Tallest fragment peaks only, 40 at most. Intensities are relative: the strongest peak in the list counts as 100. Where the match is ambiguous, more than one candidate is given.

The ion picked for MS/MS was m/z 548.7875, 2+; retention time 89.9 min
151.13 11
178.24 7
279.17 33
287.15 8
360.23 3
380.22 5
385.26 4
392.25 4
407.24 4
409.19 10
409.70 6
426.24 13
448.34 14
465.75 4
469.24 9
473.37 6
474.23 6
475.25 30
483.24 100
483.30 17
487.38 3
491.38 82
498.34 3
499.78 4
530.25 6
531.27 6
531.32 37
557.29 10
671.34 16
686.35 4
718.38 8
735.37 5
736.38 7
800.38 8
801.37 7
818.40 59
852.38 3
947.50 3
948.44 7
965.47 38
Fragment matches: y2 at 279.17, NFF internal at 409.19, y3 at 426.24, b5 at 557.29, b6 at 671.34, b7-NH3 at 801.37, b7 at 818.40, b8-NH3 at 948.44, b8 at 965.47
Putative IDs:
1) QLDTVNFFL | 99%
Modifications: none
Formula: C52H77N11O15
Precursor error: +0.4 ppm
Share of listed intensity explained: 32%
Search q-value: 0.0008
Measured neutral mass: 1095.560 Da
Order taken from the database: Q1-V5

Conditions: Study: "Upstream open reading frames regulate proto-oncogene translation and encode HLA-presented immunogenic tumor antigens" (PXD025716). Sample source (organism): Homo sapiens. The peptides were analyzed without enzymatic digestion. The method of fragmentation was CID.